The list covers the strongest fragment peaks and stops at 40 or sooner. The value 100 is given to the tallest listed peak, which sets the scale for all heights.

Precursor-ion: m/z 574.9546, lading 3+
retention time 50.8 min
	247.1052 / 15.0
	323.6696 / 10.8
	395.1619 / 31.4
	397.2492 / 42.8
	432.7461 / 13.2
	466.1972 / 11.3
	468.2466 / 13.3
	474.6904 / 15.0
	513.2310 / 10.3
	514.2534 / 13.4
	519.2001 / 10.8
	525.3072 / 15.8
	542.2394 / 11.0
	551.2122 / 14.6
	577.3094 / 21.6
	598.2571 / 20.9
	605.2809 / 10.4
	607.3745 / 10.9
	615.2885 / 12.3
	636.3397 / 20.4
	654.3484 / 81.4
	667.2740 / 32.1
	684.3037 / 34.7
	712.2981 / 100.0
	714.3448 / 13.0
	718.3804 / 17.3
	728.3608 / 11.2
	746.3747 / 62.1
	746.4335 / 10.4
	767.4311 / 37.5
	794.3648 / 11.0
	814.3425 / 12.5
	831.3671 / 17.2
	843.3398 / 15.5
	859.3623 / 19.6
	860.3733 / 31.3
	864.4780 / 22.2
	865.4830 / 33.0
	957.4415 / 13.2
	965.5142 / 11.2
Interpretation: FFT(-18.01)YGNFPLEQHLK
Confidence: more likely than not
Peak labels:
ion	m/z
y3+	397.2492
y4+	525.3072
y5+	654.3484
y6+	767.4311
y7+	864.4780
y7++	432.7461
b5+	598.2571
b6+	712.2981
b7+	859.3623
y5-H2O+	636.3397
a6+	684.3037
a7+	831.3671
internal T(-18.01)Y	247.1052
internal EQH	395.1619
internal PLEQHL	718.3804

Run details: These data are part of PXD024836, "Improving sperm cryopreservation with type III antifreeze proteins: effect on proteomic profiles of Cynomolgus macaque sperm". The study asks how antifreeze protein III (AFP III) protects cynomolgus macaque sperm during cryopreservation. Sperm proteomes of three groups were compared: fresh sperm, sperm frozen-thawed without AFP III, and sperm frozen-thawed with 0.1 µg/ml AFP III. Sample conditions: organism: Macaca fascicularis; material: sperm. Enzyme used for proteolysis: trypsin. Recorded on timsTOF Pro.